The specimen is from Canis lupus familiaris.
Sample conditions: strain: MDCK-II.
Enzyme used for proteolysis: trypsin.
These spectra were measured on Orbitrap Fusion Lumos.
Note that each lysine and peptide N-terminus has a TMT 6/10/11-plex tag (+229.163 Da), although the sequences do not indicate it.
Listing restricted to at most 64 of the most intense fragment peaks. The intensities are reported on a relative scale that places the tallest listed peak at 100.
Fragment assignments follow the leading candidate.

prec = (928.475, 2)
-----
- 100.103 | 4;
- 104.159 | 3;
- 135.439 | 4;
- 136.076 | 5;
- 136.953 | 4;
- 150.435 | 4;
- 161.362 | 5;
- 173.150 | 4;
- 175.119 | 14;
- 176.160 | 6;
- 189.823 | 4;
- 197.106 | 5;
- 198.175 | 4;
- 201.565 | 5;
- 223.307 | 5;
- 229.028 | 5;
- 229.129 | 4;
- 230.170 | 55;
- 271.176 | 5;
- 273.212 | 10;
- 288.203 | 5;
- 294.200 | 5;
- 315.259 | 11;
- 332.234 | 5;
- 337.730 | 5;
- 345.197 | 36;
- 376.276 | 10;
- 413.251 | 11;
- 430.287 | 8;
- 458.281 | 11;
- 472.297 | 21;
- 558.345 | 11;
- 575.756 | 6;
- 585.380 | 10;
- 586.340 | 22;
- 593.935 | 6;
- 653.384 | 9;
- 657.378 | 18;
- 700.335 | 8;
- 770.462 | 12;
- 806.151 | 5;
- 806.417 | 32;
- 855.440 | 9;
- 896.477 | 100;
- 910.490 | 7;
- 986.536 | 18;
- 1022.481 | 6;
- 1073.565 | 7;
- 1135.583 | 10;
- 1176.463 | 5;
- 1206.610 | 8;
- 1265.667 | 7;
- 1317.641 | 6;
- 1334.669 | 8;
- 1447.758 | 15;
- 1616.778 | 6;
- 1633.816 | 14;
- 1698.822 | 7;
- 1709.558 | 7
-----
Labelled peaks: parent-CH4SO++ at 896.477, tag ion at 230.170, b1 at 345.197, y7-CH4SO at 806.417, b3 at 586.340, b4 at 657.378, b7 at 986.536, y13-CH4SO at 1447.758, y1 at 175.119, b5 at 770.462, b2 at 458.281, a3 at 558.345, y11-CH4SO at 1206.610, a2 at 430.287, y12-CH4SO at 1334.669, b8 at 1073.565, y2 at 288.203, y2-NH3 at 271.176, imm Y at 136.076
Matches: {"DLQALTDSM[Oxidation]YANLR": "almost certain, 99%"}
Modified residues: oxidation on M9
Formula: C76[13C]4H131N20[15N]O27S
Calculated mass: 1854.9349 Da
Share of listed intensity explained: 59%
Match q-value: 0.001
Organism: Canis lupus
Precursor neutral mass: 1854.935 Da
Order taken from the database: T6-D7, M9-N12